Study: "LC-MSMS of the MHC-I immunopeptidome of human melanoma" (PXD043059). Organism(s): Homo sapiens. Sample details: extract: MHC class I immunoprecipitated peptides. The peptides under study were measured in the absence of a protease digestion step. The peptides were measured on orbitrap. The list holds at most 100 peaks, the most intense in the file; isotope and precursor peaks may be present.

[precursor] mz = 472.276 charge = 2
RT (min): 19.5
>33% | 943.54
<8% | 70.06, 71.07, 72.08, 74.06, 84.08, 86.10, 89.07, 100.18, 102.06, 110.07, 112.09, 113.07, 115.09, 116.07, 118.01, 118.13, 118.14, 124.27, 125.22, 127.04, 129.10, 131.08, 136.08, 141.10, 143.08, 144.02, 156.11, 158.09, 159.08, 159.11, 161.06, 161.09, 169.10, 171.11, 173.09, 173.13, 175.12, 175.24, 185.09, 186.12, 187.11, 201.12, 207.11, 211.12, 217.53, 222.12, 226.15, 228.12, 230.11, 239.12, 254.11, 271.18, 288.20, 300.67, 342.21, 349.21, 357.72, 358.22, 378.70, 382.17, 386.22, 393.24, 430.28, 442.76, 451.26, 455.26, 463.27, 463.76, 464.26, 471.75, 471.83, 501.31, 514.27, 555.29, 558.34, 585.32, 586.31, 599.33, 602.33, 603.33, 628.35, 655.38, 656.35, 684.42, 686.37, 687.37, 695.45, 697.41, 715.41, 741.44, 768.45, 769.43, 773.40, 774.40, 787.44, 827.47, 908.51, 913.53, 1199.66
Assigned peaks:
  86.10 Imm-L/I
  112.09 Imm-R-NH3
  131.08 a2
  158.09 y1-NH3
  159.08 b2
  175.12 y1
  222.12 b5++
  230.11 b3
  271.18 y2-NH3
  288.20 y2
  342.21 y3-NH3
  349.21 y7-NH3++
  357.72 y7++
  358.22 a4
  386.22 b4
  393.24 y8++
  430.28 y4
  463.27 parent-H2O++
  463.76 parent-NH3++
  464.26 parent-NH3++ 13C
  501.31 y5
  514.27 b6
  558.34 y6
  585.32 b7
  628.35 a8
  656.35 b8
  697.41 y7-NH3
  741.44 a9
  768.45 y8-NH3
  769.43 b9
  943.54 parent
Rank 1: SAARGAAALR
P(correct): 90%
Formula: C38H70N16O12
Intensity explained: 88%
Bonds covered: 8 of 9
Protein match: SRA stem-loop-interacting RNA-binding protein, mitochondrial (SLIRP, Q9GZT3)
Protein positions: 4-13
Species: Homo sapiens
Residues the ladder does not order: S1-A2